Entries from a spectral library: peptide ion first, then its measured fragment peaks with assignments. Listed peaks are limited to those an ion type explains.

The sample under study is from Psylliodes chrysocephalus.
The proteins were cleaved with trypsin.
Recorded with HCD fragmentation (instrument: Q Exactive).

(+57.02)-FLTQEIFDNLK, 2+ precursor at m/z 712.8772
101.072	5	Imm-Q
120.081	10	Imm-F
129.102	6	y1-H2O
130.086	3	y1-NH3
147.113	6	y1
177.102	78	a1
215.139	3	int LT
228.135	2	int NL
230.114	5	int TQ
258.108	3	int QE
260.198	3	y2
290.186	100	a2
318.181	17	b2
359.156	7	int TQE
377.147	2	int FDN
401.219	3	b3-H2O
419.230	5	b3
472.241	5	y4-NH3
489.268	8	y4
601.820	3	y10-H2O(2+)
619.310	3	y5-NH3
636.335	16	y5
658.326	2	b5-H2O
676.328	4	b5
703.869	5	precursor-H2O(2+)
749.421	11	y6
878.462	11	y7
989.495	6	y8-NH3
1006.520	7	y8
1107.567	39	y9
1220.648	6	y10
Match confidence: strong

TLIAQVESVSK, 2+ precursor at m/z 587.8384
84.045	4	Imm-E-H2O
84.081	5	Imm-K-NH3
86.097	55	Imm-L/I
101.071	10	Imm-Q
129.102	21	y1-H2O
147.113	6	y1
157.133	6	int IA-CO
185.128	9	int IA
187.144	100	a2
199.181	8	int LI-CO
201.123	7	int VE-CO
215.139	83	b2
227.175	6	int LI
229.118	6	int VE
234.145	9	y2
313.187	5	int IAQ
328.222	12	b3
379.705	4	y7-H2O(2+)
399.262	4	b4
420.246	11	y4
549.288	12	y5
648.357	14	y6
758.401	4	y7-H2O
759.387	6	y7-NH3
776.413	15	y7
847.452	47	y8
960.537	32	y9
Match confidence: very strong